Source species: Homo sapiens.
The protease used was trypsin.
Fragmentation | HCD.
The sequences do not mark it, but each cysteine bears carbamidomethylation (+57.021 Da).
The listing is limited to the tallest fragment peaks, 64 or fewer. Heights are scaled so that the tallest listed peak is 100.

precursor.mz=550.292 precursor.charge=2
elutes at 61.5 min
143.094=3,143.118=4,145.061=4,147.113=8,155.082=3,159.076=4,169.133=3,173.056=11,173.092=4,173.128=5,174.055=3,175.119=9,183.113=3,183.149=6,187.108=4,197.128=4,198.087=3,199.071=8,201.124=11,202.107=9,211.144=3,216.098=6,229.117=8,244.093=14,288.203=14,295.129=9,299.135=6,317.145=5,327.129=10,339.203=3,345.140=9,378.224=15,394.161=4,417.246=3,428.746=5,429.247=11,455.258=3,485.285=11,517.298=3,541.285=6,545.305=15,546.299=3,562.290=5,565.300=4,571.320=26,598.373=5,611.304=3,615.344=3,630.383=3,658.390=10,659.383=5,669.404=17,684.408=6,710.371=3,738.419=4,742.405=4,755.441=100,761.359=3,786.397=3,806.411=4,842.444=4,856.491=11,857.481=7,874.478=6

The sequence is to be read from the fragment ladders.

The neutral mass calculated from the precursor m/z 550.292 and charge 2+ is 1098.569 Da.

y ladder as read from the C-terminus, with water plus a proton (19.018) as the base:
y1 175.119: +156.101 = R
y2 288.203: +113.084 = L/I
y3 417.246: +129.043 = E
y4 545.305: +128.059 = Q
y5 658.390: +113.085 = L/I
y6 755.441: +97.051 = P
y7 856.491: +101.050 = T
Step from the last y ion to MH+: 243.09 = maybe D + Q, or E + N, or G + W; order not shown

Take a proton (1.007) as the start and read the b series from the N-terminus:
b2 173.056: +172.049 = maybe D + G; order not shown
b3 244.093: +71.037 = A
b4 345.140: +101.047 = T

From these steps alone: [172.049]ATPLQELR. L stands for leucine or isoleucine, which have the same mass.

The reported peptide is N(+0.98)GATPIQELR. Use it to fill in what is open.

172.049 = N(+0.98)G (calculated 172.048)
Its calculated mass is 1098.567 Da, and the precursor gives 1098.569.

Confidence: 0.99
Annotated peaks: 755.441 y6; 545.305 y4; 378.224 y6^2; 288.203 y2; 244.093 b3; 173.056 b2; 856.491 y7; 658.390 y5; 327.129 b4-H2O; 175.119 y1; 345.140 b4; 183.149 internal PI-CO; 216.098 a3; 541.285 p-H2O^2; 317.145 a4; 428.746 y7^2; 173.092 internal AT; 145.061 a2; 738.419 y6-NH3; 211.144 internal PI; 417.246 y3; 455.258 y8-H2O^2; 339.203 internal PIQ; 155.082 internal AT-H2O